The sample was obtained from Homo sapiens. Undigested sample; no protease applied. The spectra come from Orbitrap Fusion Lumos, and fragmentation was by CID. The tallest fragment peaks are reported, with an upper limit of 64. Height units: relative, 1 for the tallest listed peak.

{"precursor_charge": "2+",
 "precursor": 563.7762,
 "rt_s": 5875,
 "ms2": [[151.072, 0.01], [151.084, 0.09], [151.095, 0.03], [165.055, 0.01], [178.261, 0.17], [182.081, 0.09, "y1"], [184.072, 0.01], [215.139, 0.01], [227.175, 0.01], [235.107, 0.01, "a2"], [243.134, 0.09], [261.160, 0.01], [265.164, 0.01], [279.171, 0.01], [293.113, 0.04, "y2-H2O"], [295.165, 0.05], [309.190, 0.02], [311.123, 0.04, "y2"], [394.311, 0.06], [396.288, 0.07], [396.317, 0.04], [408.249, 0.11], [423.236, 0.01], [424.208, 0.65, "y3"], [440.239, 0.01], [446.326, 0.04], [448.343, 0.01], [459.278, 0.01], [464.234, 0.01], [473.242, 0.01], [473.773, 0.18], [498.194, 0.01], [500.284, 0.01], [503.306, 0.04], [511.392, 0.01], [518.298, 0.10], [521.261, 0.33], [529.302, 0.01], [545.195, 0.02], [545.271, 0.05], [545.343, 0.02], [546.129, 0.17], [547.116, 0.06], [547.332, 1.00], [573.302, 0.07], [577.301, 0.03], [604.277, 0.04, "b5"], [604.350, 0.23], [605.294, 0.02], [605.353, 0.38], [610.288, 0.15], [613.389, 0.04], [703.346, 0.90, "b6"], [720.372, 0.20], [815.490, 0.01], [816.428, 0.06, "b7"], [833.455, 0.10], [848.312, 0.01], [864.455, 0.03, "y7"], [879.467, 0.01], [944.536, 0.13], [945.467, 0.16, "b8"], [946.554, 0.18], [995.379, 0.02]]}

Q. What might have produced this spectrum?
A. DFPPFVLEY
Est. probability: 0.99
Close rivals: n/a

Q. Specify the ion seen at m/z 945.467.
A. At m/z 945.467: b8, corresponding to the first 8 residues (DFPPFVLE), charge 1+.

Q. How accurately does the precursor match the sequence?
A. The deviation from the calculated m/z of 563.7764 is -0.4 ppm.